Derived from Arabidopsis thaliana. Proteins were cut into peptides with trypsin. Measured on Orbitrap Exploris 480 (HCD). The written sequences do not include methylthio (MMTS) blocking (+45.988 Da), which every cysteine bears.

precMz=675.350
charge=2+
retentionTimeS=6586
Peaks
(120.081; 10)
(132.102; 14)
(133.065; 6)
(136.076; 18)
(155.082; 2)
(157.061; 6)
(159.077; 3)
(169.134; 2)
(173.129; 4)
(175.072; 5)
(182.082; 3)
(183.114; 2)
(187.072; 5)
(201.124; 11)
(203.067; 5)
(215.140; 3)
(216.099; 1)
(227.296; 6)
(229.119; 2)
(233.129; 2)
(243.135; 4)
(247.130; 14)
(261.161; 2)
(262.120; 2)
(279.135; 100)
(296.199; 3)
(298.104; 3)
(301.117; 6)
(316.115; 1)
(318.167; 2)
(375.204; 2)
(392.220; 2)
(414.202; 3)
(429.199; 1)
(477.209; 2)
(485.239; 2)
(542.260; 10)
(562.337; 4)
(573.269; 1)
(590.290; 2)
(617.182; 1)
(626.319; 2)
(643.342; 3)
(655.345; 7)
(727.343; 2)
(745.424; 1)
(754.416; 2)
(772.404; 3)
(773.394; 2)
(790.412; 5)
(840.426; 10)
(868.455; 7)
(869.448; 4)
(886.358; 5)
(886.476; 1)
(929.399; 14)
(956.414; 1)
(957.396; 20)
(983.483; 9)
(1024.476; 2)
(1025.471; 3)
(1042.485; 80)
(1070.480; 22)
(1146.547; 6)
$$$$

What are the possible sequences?
VTLSQNFLEADI, 99%

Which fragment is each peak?
y1 at 132.102, y2 at 247.130, y3 at 318.167, b2 at 201.124, b6 at 643.342, b7 at 790.412, y2-H2O at 229.119, y4-H2O at 429.199, b2-H2O at 183.114, b3-H2O at 296.199, b6-NH3 at 626.319, b7-H2O at 772.404, b8-NH3 at 886.476, a2 at 173.129, Imm-F at 120.081

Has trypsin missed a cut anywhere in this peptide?
Count: 0.

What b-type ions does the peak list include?
b2, b6 and b7.

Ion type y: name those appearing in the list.
y1, y2 and y3.

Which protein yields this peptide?
Anamorsin homolog (At5g18400, Q8L7Z3), residues 261 to 272; it is shared, with other genes numbering 1.